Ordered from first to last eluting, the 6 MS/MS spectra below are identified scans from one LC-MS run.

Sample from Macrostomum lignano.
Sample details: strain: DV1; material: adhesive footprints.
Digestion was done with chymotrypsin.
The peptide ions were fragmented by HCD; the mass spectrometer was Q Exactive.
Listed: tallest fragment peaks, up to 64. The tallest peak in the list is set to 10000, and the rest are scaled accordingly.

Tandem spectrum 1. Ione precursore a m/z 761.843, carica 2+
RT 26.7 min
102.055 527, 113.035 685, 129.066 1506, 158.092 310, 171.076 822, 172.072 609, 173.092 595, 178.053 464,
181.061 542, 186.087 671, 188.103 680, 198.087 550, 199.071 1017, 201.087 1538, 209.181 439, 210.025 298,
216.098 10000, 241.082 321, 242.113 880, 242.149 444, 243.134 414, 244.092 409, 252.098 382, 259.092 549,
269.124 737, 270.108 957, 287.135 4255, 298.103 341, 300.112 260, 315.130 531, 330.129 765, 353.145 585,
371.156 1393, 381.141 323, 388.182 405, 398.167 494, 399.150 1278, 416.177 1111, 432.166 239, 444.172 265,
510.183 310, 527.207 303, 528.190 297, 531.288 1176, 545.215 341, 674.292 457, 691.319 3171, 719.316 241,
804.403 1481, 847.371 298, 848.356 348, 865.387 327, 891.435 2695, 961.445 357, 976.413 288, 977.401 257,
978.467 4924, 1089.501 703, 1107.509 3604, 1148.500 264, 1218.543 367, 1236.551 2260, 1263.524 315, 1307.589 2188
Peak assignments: 531.288 y4, 691.319 y5 +C[+57.0215], 804.403 y6 +I, 891.435 y7 +S, 978.467 y8 +S, 1107.509 y9 +E, 1236.551 y10 +E, 1307.589 y11 +A, 216.098 b2 +TN, 287.135 b3 +A, 416.177 b4 +E, 545.215 b5 +E, 1148.500 b10, 1263.524 b11 +D, 242.149 y2-H2O, 243.134 y2-NH3, 674.292 y5-NH3, 961.445 y8-NH3, 1089.501 y9-H2O, 1218.543 y10-H2O, 198.087 b2-H2O, 199.071 b2-NH3, 269.124 b3-H2O, 270.108 b3-NH3, 398.167 b4-H2O, 399.150 b4-NH3, 527.207 b5-H2O, 528.190 b5-NH3, 188.103 a2, 388.182 a4, 158.092 NA-CO internal, 173.092 AE-CO internal, 186.087 NA internal, 201.087 AE internal, 241.082 EE-H2O internal, 244.092 DQ internal, 259.092 EE internal, 315.130 NAE internal, 330.129 AEE internal, 432.166 C[+57.0215]RD internal, 444.172 NAEE internal, 102.055 imm E
Sequence: TNAEESSIC[+57.0215]RDQL - 0.99

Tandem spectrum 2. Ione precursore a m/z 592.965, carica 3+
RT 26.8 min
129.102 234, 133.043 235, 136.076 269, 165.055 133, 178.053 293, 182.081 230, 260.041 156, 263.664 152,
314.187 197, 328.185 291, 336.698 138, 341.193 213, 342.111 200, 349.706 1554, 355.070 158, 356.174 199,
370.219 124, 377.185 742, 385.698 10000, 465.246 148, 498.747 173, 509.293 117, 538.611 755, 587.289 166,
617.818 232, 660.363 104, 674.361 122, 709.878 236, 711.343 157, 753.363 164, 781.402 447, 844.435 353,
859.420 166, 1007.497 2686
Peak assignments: 182.081 y1 +Y, 342.111 y2 +C[+57.0215], 781.402 y6, 1007.497 y8 +PE, 370.219 b3 +RNV, 263.664 b4^2+ +R, 328.185 b5^2+ +E, 385.698 b6^2+ +D, 498.747 b8^2+ +PE, 509.293 b4-NH3, 753.363 b6-NH3, 377.185 b6-NH3^2+, 617.818 b10-NH3^2+, 674.361 b11-NH3^2+, 709.878 b12-NH3^2+, 587.289 p-NH3^3+, 133.043 imm C(cam), 136.076 imm Y
Sequence: RNVREDPEVRIAC[+57.0215]Y - 0.99

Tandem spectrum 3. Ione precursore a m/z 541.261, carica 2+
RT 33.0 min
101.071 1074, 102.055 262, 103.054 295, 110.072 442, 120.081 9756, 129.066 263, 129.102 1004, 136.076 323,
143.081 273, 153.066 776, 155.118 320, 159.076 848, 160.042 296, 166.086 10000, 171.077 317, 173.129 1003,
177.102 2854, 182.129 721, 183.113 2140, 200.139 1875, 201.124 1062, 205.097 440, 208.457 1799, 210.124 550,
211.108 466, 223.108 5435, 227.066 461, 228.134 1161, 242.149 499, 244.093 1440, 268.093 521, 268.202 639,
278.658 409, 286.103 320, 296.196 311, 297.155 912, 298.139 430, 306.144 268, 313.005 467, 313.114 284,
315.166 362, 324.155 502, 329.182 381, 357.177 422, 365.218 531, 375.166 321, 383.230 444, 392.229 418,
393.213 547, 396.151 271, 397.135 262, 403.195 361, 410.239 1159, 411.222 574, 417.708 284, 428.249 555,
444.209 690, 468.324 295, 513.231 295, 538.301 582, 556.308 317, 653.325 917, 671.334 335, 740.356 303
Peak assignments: 166.086 y1 +F, 223.108 y2 +G, 324.155 y3 +T, 228.134 b2 +QV, 315.166 b3 +S, 428.249 b4 +L, 556.308 b5 +Q, 671.334 b6 +D, 205.097 y2-H2O, 306.144 y3-H2O, 210.124 b2-H2O, 211.108 b2-NH3, 297.155 b3-H2O, 298.139 b3-NH3, 410.239 b4-H2O, 411.222 b4-NH3, 538.301 b5-H2O, 653.325 b6-H2O, 740.356 b7-H2O, 101.071 a1, 200.139 a2, 159.076 TG internal, 173.129 SL-CO internal, 183.113 SL-H2O internal, 201.124 SL internal, 242.149 LQ internal, 244.093 QD internal, 329.182 SLQ internal, 357.177 LQD internal, 444.209 SLQD internal, 120.081 imm F
Sequence: QVSLQDSTGF - 0.99

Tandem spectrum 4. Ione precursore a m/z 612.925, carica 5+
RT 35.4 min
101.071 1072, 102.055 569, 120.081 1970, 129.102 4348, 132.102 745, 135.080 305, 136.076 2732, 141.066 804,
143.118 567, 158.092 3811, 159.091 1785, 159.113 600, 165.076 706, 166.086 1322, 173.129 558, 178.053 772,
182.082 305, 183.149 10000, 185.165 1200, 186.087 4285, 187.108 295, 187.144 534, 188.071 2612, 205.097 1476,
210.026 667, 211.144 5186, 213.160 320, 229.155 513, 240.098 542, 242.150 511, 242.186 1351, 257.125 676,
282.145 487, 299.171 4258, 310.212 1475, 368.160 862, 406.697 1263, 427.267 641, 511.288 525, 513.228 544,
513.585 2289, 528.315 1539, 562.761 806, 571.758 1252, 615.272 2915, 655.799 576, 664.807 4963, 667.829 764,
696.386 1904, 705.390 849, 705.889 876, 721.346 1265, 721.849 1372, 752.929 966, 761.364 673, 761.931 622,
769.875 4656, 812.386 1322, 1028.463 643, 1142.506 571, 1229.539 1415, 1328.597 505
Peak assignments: 205.097 y1 +W, 368.160 y2 +Y, 812.386 y5 +C[+57.0215]RK, 406.697 y5^2+, 1028.463 y7 +TD, 1142.506 y8 +N, 571.758 y8^2+, 1229.539 y9 +S, 615.272 y9^2+, 1328.597 y10 +V, 664.807 y10^2+, 721.346 y11^2+ +I, 769.875 y12^2+ +P, 513.585 y12^3+, 186.087 b2 +NA, 299.171 b3 +L, 427.267 b4 +K, 528.315 b5 +T, 705.390 b13^2+, 761.931 b14^2+ +L, 655.799 y10-H2O^2+, 761.364 y12-NH3^2+, 282.145 b3-NH3, 511.288 b5-NH3, 696.386 b13-H2O^2+, 752.929 b14-H2O^2+, 158.092 a2, 159.113 VS-CO internal, 183.149 LP-CO internal, 185.165 IV-CO internal, 187.108 VS internal, 211.144 LP internal, 213.160 IV internal, 242.150 LQ internal, 242.186 LK internal, 257.125 QQ internal, 310.212 PIV internal, 101.071 imm Q, 136.076 imm Y, 159.091 imm W, 705.889 b13^2+ isotope, 721.849 y11^2+ isotope
Sequence: NALKTPDKLQQATLPIVSNTDC[+57.0215]RKYW - 0.99

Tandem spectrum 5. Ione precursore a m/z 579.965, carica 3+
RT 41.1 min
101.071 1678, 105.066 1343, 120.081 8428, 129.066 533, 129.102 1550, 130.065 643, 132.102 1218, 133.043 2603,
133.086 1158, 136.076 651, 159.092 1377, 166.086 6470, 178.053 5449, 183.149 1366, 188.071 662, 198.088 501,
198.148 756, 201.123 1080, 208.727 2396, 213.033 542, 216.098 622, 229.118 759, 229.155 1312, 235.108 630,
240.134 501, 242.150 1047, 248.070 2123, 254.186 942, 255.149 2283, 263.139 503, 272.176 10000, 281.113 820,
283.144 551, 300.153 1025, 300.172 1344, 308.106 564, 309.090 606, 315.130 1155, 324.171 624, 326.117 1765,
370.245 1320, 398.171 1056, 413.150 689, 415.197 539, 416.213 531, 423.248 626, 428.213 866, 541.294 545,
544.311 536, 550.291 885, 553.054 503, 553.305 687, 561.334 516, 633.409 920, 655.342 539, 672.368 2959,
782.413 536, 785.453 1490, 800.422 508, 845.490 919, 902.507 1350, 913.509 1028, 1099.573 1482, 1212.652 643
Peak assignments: 166.086 y1 +F, 326.117 y2 +C[+57.0215], 413.150 y3 +S, 370.245 b3 +KQI, 544.311 b5 +SS, 672.368 b6 +Q, 785.453 b7 +I, 913.509 b8 +Q, 1099.573 b10 +AD, 550.291 b10^2+, 1212.652 b11 +L, 308.106 y2-H2O, 240.134 b2-NH3, 120.081 b2-H2O^2+, 655.342 b6-NH3, 300.153 ADL internal, 315.130 QAD internal, 416.213 QISS internal, 428.213 IQAD internal, 101.071 imm Q, 133.043 imm C(cam)
Sequence: KQISSQIQADLISC[+57.0215]F - 0.99

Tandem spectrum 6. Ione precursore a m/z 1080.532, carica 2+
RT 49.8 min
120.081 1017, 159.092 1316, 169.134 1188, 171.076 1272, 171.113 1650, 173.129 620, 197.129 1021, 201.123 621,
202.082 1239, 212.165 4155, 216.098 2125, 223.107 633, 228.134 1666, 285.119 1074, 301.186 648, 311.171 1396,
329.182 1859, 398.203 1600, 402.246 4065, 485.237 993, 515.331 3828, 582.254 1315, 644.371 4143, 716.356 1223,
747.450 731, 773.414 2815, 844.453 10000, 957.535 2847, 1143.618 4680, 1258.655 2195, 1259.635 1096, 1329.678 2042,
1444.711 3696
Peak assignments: 402.246 y3 +RNL, 515.331 y4 +I, 644.371 y5 +E, 773.414 y6 +E, 844.453 y7 +A, 957.535 y8 +I, 1143.618 y9 +W, 1329.678 y11 +AD, 1444.711 y12 +D, 171.113 b2 +LG, 228.134 b3 +G, 329.182 b4 +T, 716.356 b8, 311.171 b4-H2O, 398.203 b5-H2O, 485.237 b6-H2O, 301.186 a4, 202.082 SN internal, 216.098 GGT internal, 159.092 imm W
Sequence: LGGTSSNVDADWIAEEIRNL - 0.99